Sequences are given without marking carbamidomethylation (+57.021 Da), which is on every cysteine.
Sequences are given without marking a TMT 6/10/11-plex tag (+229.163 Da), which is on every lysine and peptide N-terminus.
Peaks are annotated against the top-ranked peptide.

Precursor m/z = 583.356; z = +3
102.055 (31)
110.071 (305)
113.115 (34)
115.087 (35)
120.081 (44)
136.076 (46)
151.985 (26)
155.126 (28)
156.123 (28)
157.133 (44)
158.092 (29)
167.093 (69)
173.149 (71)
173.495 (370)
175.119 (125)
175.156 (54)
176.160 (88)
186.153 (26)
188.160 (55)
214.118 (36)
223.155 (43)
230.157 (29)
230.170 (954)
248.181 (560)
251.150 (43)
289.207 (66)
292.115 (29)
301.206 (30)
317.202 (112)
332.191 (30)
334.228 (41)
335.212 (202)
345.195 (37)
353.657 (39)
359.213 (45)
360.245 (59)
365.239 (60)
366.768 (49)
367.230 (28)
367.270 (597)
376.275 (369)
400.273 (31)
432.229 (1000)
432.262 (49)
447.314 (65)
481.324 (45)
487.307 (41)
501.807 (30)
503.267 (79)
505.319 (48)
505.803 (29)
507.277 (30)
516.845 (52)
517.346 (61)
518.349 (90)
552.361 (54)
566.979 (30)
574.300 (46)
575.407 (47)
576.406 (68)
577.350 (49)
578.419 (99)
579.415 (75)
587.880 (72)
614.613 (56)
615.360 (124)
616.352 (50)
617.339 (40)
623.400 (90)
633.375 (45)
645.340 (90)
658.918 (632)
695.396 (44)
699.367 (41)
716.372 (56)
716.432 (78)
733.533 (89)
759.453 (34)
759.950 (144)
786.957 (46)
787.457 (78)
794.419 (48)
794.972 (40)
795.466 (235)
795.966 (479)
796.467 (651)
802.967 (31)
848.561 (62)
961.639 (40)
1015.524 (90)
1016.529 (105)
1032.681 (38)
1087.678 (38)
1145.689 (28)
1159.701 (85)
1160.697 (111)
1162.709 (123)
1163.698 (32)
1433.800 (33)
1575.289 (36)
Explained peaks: 214.12 = int. AAA, 230.17 = intact tag, 289.21 = a1, 317.20 = b1, 367.27 = y2^2, 376.28 = y1, 432.23 = b2, 481.32 = y4^2, 503.27 = b3, 516.85 = y5^2, 517.35 = y5^2 13C, 552.36 = y6^2, 574.30 = b4, 577.35 = precursor-18^3, 587.88 = y7^2, 623.40 = y8^2, 645.34 = b5, 658.92 = y9^2, 716.37 = b6, 716.43 = y10^2, 733.53 = y2, 848.56 = y3, 961.64 = y4, 1015.52 = b9, 1016.53 = b9 13C, 1032.68 = y5
Best candidate: SN[Deamidated]AAAAALDKK
Assignment confidence: confident
Modified residues: deamidation on N2
Theoretical neutral mass: 1747.0448 Da
Explained intensity: 44%
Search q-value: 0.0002
Residues whose order the peaks leave open: none

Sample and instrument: Sample source (organism): Sus scrofa domesticus. Myocardial proteins were digested with trypsin on 30K filters and labelled with TMT10plex. Peptides were separated on a 50 cm C18 nano-column with a 300 min gradient and analysed on an Orbitrap Fusion by DDA with HCD fragmentation. Protease used: trypsin. Mass spectrometer: Orbitrap Fusion. Fragmentation method: HCD.